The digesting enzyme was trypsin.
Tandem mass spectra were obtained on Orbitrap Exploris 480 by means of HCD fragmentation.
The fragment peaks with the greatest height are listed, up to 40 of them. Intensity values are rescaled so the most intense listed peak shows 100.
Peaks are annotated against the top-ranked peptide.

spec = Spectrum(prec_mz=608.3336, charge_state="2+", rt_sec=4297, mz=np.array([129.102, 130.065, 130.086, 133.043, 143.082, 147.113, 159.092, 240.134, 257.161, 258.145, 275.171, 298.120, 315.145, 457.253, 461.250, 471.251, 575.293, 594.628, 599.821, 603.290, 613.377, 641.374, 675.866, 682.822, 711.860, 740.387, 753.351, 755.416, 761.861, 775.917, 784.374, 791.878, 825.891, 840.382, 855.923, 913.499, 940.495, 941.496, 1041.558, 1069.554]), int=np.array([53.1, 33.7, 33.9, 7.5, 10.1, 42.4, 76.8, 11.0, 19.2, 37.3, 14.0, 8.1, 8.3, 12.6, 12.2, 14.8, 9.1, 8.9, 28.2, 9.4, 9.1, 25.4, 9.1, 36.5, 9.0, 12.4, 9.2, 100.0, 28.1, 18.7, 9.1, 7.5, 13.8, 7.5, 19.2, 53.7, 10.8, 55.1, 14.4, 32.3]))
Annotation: 147.113 [y1+ +K]; 275.171 [y2+ +Q]; 461.250 [y3+ +W]; 575.293 [y4+ +N]; 143.082 [b2+ +AA]; 641.374 [b6+]; 755.416 [b7+ +N]; 941.496 [b8+ +W]; 471.251 [b8++]; 1069.554 [b9+ +Q]; 129.102 [y1-H2O+]; 130.086 [y1-NH3+]; 257.161 [y2-H2O+]; 258.145 [y2-NH3+]; 613.377 [a6+]; 913.499 [a8+]; 1041.558 [a9+]; 599.821 [precursor-NH3++]; 315.145 [int(WQ)]; 457.253 [int(AQRT)]; 159.092 [W immonium]
Plausible peptides:
1. AAQRTINWQK, very high
Modifications: none
Molecular formula: C53H86N18O15
Theoretical neutral mass: 1214.6520 Da
Share of listed intensity explained: 71%
Bonds covered: 5 of 9
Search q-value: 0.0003
Neutral mass: 1214.653 Da
Order not shown by the fragments: Q3-I6